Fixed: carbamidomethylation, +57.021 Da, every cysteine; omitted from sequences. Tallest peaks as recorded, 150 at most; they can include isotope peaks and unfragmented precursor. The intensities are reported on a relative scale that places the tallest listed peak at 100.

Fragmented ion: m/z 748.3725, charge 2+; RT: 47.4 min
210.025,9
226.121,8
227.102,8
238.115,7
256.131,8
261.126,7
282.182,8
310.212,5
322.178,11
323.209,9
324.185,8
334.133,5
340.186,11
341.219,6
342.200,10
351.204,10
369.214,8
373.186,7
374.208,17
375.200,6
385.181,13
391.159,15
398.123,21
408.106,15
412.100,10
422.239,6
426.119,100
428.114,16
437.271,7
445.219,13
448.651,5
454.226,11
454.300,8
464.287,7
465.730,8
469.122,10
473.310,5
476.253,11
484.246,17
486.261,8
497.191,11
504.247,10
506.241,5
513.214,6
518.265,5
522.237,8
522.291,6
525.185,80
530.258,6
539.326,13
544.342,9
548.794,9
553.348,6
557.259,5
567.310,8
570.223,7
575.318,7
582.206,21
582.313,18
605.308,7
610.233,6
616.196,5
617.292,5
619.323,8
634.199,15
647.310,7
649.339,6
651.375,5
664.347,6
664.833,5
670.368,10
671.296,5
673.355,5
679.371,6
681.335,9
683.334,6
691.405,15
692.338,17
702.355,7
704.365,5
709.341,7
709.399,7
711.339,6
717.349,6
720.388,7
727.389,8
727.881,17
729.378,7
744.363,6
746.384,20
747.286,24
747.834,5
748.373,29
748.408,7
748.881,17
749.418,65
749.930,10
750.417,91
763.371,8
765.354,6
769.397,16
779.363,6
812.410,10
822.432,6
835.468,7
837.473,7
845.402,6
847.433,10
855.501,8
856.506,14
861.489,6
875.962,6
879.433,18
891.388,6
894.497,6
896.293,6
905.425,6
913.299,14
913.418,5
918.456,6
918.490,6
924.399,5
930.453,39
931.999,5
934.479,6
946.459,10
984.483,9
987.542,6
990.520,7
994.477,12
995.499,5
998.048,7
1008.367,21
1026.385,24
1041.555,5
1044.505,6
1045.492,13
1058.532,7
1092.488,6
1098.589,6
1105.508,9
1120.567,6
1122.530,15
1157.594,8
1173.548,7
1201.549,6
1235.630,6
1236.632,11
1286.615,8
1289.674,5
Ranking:
1. M(+15.99)LIQM(+15.99)VETELEK 90%
Theoretical neutral mass: 1494.7310 Da | Intensity explained: 8% | Bond coverage: 5 of 11
Ions assigned: y5 at 619.323 | y7 at 847.433 | y8 at 994.477 | y9 at 1122.530 | y10 at 1235.630 | b2 at 261.126 | b3 at 374.208 | y9-CH4SO at 1058.532 | y9-NH3 at 1105.508 | b3-CH4SO at 310.212 | p++ at 748.373 | p++ isotope at 748.881

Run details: The sample analysed here came from Arabidopsis thaliana. Recorded for this sample: extract: IgG bead affinity purification, in-gel tryptic digest. Proteolysis was carried out with trypsin. The data come from maXis.